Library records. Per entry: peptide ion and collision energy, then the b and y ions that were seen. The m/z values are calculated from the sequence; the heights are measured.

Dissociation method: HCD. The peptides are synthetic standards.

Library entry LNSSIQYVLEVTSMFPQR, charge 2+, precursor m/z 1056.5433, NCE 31
175.119 10 y1
228.134 20 b2
315.166 11 b3
400.230 47 y3
402.198 10 b4
547.299 33 y4
678.339 13 y5
765.371 28 y6
806.404 7 b7
866.419 51 y7
905.473 6 b8
965.487 42 y8
1094.530 65 y9
1207.614 100 y10
1306.682 61 y11
1469.746 61 y12
1597.804 52 y13
1710.888 6 y14
1797.920 5 y15

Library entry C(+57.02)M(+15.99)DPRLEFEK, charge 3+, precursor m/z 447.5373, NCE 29
147.113 14 y1
276.155 2 y2
308.073 10 b2
423.100 31 b3
423.224 3 y3
459.756 100 y7(2+)
517.269 1 y8(2+)
665.350 1 y5

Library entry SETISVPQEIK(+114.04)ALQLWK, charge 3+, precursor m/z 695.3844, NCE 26
147.113 4 y1
217.082 30 b2
318.130 17 b3
333.192 4 y2
431.214 3 b4
446.276 3 y3
500.801 3 y7(2+)
518.246 2 b5
557.343 2 y8(2+)
574.335 4 y4
687.419 3 y5
734.420 100 y11(2+)
758.456 6 y6
783.954 15 y12(2+)
827.470 44 y13(2+)
884.012 16 y14(2+)
934.536 38 y15(2+)
969.520 2 b16(2+)
1000.594 6 y7
1242.720 2 y9
1467.832 6 y11

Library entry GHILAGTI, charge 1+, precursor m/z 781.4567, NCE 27
195.088 48 b2
308.172 100 b3
421.256 50 b4
474.292 6 y5
492.293 54 b5
549.314 19 b6
587.376 6 y6
650.362 31 b7

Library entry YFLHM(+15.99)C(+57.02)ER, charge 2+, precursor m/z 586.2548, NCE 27
175.119 14 y1
304.162 2 y2
311.139 84 b2
374.647 72 y5(2+)
424.223 9 b3
431.189 100 y6(2+)
464.192 18 y3
504.723 55 y7(2+)
561.282 17 b4
611.228 52 y4
708.317 4 b5
748.286 81 y5
861.371 60 y6
997.391 5 b7
1008.439 5 y7

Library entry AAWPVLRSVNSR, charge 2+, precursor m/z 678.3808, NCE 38
143.081 17 b2
175.119 95 y1
262.151 17 y2
329.161 21 b3
376.194 10 y3
416.243 10 y7(2+)
426.214 21 b4
475.262 7 y4
514.304 100 y9(2+)
562.294 48 y5
607.344 36 y10(2+)
642.862 12 y11(2+)
794.467 12 b7
1027.601 24 y9
1094.611 14 b10

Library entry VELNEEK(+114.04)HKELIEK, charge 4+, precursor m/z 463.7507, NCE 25
147.113 7 y1
229.118 22 b2
276.155 3 y2
380.234 3 y6(2+)
448.764 4 y7(2+)
502.324 2 y4
504.267 15 y11(3+)
541.962 100 y12(3+)
569.833 5 y8(2+)
584.976 31 y13(3+)
631.366 4 y5
634.354 11 y9(2+)
698.875 21 y10(2+)
755.897 47 y11(2+)

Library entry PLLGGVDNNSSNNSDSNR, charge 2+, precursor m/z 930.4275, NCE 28
175.119 10 y1
211.144 100 b2
289.162 9 y2
324.228 48 b3
376.194 50 y3
381.250 19 b4
438.271 15 b5
491.221 19 y4
537.340 38 b6
578.253 24 y5
652.366 43 b7
692.296 20 y6
711.796 1 y13(2+)
740.306 4 y14(2+)
766.409 10 b8
768.817 20 y15(2+)
806.339 21 y7
825.359 90 y16(2+)
880.452 13 b9
881.901 14 y17(2+)
893.371 42 y8
967.484 9 b10
980.403 48 y9
1054.516 2 b11
1094.446 33 y10
1168.559 6 b12
1208.489 48 y11
1282.602 2 b13
1323.516 61 y12
1369.634 2 b14
1422.584 11 y13
1479.605 14 y14
1484.661 10 b15
1536.627 47 y15
1649.711 10 y16

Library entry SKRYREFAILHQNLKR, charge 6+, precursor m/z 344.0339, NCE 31
175.119 87 y1
208.653 4 y3(2+)
265.674 3 y4(2+)
265.824 15 y6(3+)
274.152 3 b6(3+)
303.214 59 y2
303.519 4 y7(3+)
323.175 4 b7(3+)
329.703 8 y5(2+)
346.204 8 b5(2+)
346.854 8 b8(3+)
364.893 1 y9(3+)
372.235 4 b3
398.233 100 y6(2+)
410.725 18 b6(2+)
416.298 23 y3
454.775 24 y7(2+)
467.930 1 b11(3+)
484.259 25 b7(2+)
510.616 3 b12(3+)
519.778 75 b8(2+)
530.341 31 y4
546.835 1 y9(2+)
563.318 8 y13(3+)
576.320 24 b9(2+)
632.862 18 b10(2+)
658.399 54 y5
701.391 6 b11(2+)
795.458 4 y6

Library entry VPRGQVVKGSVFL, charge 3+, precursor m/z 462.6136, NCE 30
132.102 100 y1
279.170 40 y2
319.193 6 b6(2+)
461.285 14 b9(2+)
504.801 41 b10(2+)
538.310 15 b5
554.335 62 b11(2+)
627.870 20 b12(2+)
637.378 41 b6
643.883 36 y12(2+)
650.387 5 y6
736.446 91 b7
864.541 20 b8
921.563 5 b9
1008.595 5 b10

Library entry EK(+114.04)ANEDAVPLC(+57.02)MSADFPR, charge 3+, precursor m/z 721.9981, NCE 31
175.119 8 y1
272.172 13 y2
372.188 13 b2
401.172 5 b6(2+)
419.240 32 y3
436.691 5 b7(2+)
443.225 3 b3
492.207 7 y8(2+)
534.267 14 y4
548.749 3 y9(2+)
557.268 4 b4
597.276 97 y10(2+)
605.304 15 y5
646.810 6 y11(2+)
692.336 50 y6
801.337 12 b6
823.377 48 y7
872.374 52 b7
873.377 18 b15(2+)
971.443 47 b8
983.407 88 y8
1096.491 22 y9
1193.544 100 y10

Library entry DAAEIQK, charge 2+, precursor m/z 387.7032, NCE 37
147.113 100 y1
187.071 63 b2
258.108 11 b3
275.171 35 y2
387.151 11 b4
388.255 28 y3
517.298 17 y4
588.335 22 y5

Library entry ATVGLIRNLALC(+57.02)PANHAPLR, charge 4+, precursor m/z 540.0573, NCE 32
173.092 34 b2
175.119 11 y1
297.180 11 y5(2+)
329.182 3 b4
354.201 8 y6(2+)
385.256 24 y3
389.720 2 y7(2+)
438.246 57 y8(2+)
456.293 27 y4
518.261 22 y9(2+)
534.960 3 y14(3+)
572.654 16 y15(3+)
574.803 9 y10(2+)
593.352 23 y5
610.349 17 y16(3+)
624.009 18 b18(3+)
629.356 100 y17(3+)
662.379 60 y18(3+)
696.062 7 y19(3+)
707.395 24 y6
723.885 2 y13(2+)
778.432 11 y7
825.494 3 b8
875.485 70 y8
938.578 2 b9
943.531 6 y17(2+)
1035.515 9 y9
1148.599 2 y10